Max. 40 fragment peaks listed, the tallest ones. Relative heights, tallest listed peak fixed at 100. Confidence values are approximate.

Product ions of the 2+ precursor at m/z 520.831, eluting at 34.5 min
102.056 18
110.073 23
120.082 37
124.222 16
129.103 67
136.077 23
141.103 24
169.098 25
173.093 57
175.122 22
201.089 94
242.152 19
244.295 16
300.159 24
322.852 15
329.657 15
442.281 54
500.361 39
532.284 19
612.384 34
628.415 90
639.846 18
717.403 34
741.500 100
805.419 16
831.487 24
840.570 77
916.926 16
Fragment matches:
175.122: y1
500.361: y4
628.415: y5
741.500: y6
840.570: y7
201.089: b2
300.159: b3
173.093: a2
242.152: LQ internal
102.056: Imm-E
Suggested sequence: AEVLQILVR
Reliability: 99%
Modifications: none; Elemental formula: C47H85N13O13; Theoretical neutral mass: 1039.6390 Da; Bonds covered: 5 of 8; Protein's organism: Acididesulfobacillus acetoxydans; Measured neutral mass: 1039.647 Da

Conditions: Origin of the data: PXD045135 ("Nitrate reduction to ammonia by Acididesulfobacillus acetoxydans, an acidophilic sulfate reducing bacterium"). The material is from Acididesulfobacillus acetoxydans. Sample conditions: strain: DSM 29876; material: cells; medium: anoxic basal medium with glycerol and yeast extract; time: mid-exponential phase; treatment: sulfate as electron acceptor (20 mM sulfate). Proteins were subjected to digestion with trypsin. The peptide ions were fragmented by HCD; the mass spectrometer was Orbitrap Exploris 480.